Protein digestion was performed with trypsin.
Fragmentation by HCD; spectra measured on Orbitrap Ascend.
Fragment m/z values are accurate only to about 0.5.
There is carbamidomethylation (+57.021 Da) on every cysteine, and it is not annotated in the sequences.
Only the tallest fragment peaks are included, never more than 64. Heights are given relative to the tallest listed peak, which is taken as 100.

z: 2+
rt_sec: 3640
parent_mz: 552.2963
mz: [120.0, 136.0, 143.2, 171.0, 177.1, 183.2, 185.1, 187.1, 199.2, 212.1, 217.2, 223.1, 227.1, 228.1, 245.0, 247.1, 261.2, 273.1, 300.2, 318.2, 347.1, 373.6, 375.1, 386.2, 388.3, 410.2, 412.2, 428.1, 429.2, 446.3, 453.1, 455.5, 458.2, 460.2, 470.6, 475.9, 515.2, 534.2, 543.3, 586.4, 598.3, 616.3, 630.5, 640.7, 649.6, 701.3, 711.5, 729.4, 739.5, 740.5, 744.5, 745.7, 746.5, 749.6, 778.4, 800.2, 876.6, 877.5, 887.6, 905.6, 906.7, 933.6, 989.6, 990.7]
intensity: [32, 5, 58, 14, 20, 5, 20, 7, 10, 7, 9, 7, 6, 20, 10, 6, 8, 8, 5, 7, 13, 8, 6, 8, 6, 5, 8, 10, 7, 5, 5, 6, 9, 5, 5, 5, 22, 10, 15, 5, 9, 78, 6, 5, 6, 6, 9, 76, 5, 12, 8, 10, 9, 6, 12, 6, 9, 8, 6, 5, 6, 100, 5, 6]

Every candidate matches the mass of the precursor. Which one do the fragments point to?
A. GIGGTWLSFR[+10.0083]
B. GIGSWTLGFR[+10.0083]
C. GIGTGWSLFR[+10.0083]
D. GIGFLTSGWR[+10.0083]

GIGFLTSGWR[+10.0083], option D.

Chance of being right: 99%
Fragment matches: y1 (185.1), y3 (428.1), y4 (515.2), y5 (616.3), y6 (729.4), y7 (876.6), y8 (933.6), b2 (171.0), b3 (228.1), b4 (375.1), y3-18 (410.2), y5-18 (598.3), y6-18 (711.5), a2 (143.2), a4 (347.1), precursor-18^2 (543.3), immonium F (120.0)